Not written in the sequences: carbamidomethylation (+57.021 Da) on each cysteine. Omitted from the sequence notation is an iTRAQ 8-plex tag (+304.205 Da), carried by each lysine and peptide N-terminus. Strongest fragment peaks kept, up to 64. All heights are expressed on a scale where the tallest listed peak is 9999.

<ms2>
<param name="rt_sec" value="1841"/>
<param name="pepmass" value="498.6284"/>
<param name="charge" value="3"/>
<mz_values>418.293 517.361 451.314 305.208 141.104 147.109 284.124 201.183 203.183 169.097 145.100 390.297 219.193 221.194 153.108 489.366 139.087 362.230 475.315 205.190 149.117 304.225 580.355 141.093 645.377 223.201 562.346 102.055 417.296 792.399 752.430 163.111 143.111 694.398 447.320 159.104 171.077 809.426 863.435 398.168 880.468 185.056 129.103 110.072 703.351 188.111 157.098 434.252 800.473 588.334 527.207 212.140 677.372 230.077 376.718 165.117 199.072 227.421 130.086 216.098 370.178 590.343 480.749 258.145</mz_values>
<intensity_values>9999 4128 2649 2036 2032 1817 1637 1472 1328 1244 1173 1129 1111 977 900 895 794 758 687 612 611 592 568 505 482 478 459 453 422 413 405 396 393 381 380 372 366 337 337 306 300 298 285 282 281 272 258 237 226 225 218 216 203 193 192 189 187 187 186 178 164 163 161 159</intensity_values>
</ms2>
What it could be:
1. LVPADNEK (confidence 99%)
Modifications: only the fixed ones
Chemical formula: C52[13C]14H112N16[15N]2O20
Error: -5.1 ppm
Intensity explained: 55%
Bonds covered: 7 of 7
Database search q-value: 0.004
Peak annotations: 451.314 -> y1, 580.355 -> y2, 694.398 -> y3, 809.426 -> y4, 880.468 -> y5, 418.293 -> b1, 517.361 -> b2, 800.473 -> b5, 562.346 -> y2-18, 677.372 -> y3-17, 792.399 -> y4-17, 863.435 -> y5-17, 480.749 -> y6-17^2, 390.297 -> a1, 489.366 -> a2, 169.097 -> PA internal, 230.077 -> DN internal, 284.124 -> PAD internal, 527.207 -> PADNE internal, 102.055 -> immonium E, 305.208 -> whole tag

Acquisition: organism=Capra hircus. The protein sample was treated with trypsin for digestion. Data were collected on Q Exactive HF.